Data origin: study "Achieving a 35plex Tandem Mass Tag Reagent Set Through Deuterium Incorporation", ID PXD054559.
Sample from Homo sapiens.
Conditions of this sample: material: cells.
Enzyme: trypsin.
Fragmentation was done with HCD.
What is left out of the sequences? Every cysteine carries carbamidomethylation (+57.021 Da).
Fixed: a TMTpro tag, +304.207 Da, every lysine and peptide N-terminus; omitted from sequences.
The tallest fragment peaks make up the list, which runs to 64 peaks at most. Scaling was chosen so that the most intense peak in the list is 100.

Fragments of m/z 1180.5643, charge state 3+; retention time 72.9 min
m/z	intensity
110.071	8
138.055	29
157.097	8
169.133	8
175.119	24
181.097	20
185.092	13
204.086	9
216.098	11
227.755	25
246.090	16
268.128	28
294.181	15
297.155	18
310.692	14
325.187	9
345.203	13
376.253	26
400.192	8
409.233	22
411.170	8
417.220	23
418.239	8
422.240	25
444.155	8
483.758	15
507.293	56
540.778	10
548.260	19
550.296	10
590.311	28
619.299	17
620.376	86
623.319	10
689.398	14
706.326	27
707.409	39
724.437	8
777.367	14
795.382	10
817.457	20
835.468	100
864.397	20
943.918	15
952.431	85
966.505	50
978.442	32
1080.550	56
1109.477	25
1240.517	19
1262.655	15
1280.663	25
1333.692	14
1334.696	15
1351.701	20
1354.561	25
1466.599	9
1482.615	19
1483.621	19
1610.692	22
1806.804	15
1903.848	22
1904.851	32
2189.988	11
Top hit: AMLSQMNVTAPTSPPVQQNMMNSASAMNQR
Match probability: 99%
Calculated monoisotopic mass: 3538.6784 Da | Cleavages seen: 24 of 29 | Protein match: Isoform 3 of Transcriptional coactivator YAP1 (YAP1, P46937-3) | Measured neutral mass: 3538.671 Da
Assigned peaks:
835.468  b5
620.376  b3
952.431  y17^2+
507.293  b2
1080.550  b7
966.505  b6
707.409  b4
978.442  y9
1904.851  y17 isotope
706.326  y6
376.253  b1
422.240  internal-PPVQ
1354.561  y12
1280.663  b9
1109.477  y10
175.119  y1
417.220  y3
1903.848  y17
1610.692  y14
817.457  b5-H2O
1351.701  b10
864.397  y8
1483.621  y13 isotope
548.260  y4
1482.615  y13
1240.517  y11
619.299  y5
246.090  internal-MN
943.918  y17-NH3^2+
1806.804  y16
294.181  internal-PPV
1262.655  b9-H2O
1334.696  b10-H2O isotope
777.367  y7
689.398  b4-H2O
1333.692  b10-H2O
185.092  internal-SP
216.098  internal-SQ
550.296  internal-PPVQQ
325.187  internal-PVQ
400.192  y3-NH3
157.097  internal-SP-CO